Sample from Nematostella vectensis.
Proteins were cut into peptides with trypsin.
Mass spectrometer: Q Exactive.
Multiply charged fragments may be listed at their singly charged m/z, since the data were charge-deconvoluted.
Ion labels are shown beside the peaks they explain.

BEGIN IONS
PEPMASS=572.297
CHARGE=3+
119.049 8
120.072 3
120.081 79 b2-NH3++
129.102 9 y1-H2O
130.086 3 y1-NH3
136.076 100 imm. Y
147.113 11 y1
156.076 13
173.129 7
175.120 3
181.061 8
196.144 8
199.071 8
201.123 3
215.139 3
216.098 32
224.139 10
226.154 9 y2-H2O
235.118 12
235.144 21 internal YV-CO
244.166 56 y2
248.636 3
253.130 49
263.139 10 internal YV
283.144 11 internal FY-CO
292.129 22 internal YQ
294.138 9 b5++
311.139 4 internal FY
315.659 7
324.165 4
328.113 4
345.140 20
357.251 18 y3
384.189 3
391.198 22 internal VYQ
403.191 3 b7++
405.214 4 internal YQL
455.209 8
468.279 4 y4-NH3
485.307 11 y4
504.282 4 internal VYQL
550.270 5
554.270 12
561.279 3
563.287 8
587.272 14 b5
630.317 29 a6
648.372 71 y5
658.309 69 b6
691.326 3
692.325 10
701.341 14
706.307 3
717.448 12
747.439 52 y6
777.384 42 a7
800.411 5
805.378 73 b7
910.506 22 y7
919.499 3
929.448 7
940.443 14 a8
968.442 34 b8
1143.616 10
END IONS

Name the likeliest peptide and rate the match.
* VRNC[+57.0215]GAFYVYQLPK (very strong, 99%)

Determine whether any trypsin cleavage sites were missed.
The sequence shows 1: after R2.

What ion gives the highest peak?
That's imm. Y at m/z 136.076, in other words the immonium ion of tyrosine.